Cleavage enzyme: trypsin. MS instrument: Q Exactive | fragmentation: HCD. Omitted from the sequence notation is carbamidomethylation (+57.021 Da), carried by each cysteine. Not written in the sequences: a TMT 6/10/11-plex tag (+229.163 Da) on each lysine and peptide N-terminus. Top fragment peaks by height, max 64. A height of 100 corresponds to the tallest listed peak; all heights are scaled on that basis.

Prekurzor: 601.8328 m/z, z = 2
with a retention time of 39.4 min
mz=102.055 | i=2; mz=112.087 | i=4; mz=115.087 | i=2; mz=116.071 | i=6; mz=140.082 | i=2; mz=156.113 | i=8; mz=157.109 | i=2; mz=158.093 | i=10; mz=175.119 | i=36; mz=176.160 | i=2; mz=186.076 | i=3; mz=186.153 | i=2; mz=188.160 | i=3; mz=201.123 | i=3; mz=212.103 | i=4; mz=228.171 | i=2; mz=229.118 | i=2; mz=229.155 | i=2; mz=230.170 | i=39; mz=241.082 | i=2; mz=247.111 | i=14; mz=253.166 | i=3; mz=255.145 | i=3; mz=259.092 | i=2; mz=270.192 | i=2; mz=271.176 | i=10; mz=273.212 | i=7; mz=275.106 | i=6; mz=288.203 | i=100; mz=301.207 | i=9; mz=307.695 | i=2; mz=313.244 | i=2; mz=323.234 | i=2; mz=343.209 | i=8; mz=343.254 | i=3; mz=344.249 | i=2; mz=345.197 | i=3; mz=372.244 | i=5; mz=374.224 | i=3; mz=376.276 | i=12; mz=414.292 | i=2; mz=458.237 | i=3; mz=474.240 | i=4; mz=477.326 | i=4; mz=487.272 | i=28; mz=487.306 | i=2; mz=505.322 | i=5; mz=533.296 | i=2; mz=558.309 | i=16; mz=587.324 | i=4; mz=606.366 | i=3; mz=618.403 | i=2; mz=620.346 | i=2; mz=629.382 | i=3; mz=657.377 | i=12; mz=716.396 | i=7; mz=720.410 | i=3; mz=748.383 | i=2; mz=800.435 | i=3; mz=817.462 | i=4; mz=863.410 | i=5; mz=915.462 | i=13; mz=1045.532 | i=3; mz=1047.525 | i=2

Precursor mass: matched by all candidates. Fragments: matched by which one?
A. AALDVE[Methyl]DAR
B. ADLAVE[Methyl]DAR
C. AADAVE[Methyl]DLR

AADAVE[Methyl]DLR, choice C. Count of matched b and y ions: 3 for A, 2 for B and 10 for C.

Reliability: 90%
Explained peaks:
- 112.087: immonium R-NH3
- 157.109: y1-H2O
- 158.093: y1-NH3
- 175.119: y1
- 201.123: int(DL-CO)
- 229.118: int(DL)
- 230.170: intact tag
- 241.082: int(E[Methyl]D-H2O)
- 259.092: int(E[Methyl]D)
- 270.192: y2-H2O
- 271.176: y2-NH3
- 273.212: a1
- 288.203: y2
- 301.207: b1
- 344.249: a2
- 372.244: b2
- 487.272: b3
- 558.309: b4
- 629.382: a5
- 657.377: b5
- 716.396: y6
- 800.435: b6
- 915.462: b7